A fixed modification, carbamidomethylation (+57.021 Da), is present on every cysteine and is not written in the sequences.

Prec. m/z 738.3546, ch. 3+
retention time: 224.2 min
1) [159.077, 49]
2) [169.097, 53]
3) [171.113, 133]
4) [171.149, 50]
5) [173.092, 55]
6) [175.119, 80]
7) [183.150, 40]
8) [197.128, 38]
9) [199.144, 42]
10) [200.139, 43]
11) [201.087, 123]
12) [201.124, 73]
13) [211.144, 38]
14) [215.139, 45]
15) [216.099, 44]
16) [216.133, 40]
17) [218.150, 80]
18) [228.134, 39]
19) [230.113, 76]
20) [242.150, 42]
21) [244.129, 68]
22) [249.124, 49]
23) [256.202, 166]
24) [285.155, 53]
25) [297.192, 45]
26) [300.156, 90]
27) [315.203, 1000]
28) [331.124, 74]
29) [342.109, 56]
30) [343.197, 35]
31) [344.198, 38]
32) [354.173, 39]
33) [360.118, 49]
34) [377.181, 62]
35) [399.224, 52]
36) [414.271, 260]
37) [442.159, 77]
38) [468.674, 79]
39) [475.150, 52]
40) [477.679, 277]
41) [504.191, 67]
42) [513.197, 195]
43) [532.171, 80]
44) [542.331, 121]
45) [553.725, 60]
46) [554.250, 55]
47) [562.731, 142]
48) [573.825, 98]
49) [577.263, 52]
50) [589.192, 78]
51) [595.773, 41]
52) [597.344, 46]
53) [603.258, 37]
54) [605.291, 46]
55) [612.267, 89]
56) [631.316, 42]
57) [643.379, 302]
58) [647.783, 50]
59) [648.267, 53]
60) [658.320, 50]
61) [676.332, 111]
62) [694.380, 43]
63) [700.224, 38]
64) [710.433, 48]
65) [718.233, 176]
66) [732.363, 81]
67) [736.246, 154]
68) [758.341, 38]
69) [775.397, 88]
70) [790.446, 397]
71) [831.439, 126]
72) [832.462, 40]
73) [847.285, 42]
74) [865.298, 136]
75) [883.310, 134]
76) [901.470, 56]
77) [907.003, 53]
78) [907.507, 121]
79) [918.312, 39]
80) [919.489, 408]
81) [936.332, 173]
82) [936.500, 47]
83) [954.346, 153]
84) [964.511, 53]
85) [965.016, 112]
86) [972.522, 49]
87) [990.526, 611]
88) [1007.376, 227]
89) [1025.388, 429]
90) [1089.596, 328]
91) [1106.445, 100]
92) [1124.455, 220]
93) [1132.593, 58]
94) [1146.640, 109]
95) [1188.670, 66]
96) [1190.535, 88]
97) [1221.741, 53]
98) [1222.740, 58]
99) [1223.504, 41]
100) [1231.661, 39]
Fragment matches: y(2)+ +AK at 218.150; y(3)+ +P at 315.203; y(4)+ +V at 414.271; y(5)+ +Q at 542.331; y(6)+ +T at 643.379; y(7)+ +F at 790.446; y(8)+ +E at 919.489; y(9)+ +A at 990.526; y(10)+ +V at 1089.596; y(11)+ +V at 1188.670; b(7)+ at 736.246; b(8)+ +F at 883.310; b(9)+ +A at 954.346; b(10)+ +A at 1025.388; b(11)+ +V at 1124.455; y(2)-H2O+ at 200.139; y(2)-NH3+ at 201.124; y(3)-H2O+ at 297.192; y(8)-H2O+ at 901.470; y(9)-H2O+ at 972.522; b(3)-H2O+ at 360.118; b(4)-H2O+ at 475.150; b(5)-H2O+ at 532.171; b(6)-H2O+ at 589.192; b(7)-H2O+ at 718.233; b(8)-H2O+ at 865.298; b(9)-H2O+ at 936.332; b(10)-H2O+ at 1007.376; b(11)-H2O+ at 1106.445; PA internal at 169.097; AV internal at 171.113; VV-CO internal at 171.149; AE-CO internal at 173.092; VP internal at 197.128; VV internal at 199.144; AE internal at 201.087; QV internal at 228.134; TQ internal at 230.113; AAV internal at 242.150; FT internal at 249.124; VAE internal at 300.156; FTQ internal at 377.181; VVAE internal at 399.224
Shortlist:
* ETM[+15.9949]DGGEFAAVVAEFTQVPAK, probability 99%
Theoretical neutral mass: 2212.0358 Da
Precursor mass error: +2.8 ppm
Explained intensity: 64%
Bonds covered: 13 of 20
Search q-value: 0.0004
Neutral mass: 2212.042 Da
Order not shown by the fragments: E1-E7, A20-K21

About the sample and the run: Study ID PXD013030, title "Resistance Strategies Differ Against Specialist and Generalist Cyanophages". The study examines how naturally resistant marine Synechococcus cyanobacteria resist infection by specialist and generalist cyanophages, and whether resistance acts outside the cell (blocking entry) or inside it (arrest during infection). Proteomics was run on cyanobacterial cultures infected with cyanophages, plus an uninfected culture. Conditions of this sample: organism: Synechococcus; treatment: cyanophage infection. Enzyme used for proteolysis: trypsin. For these measurements the instrument was Q Exactive and fragmentation was done by HCD.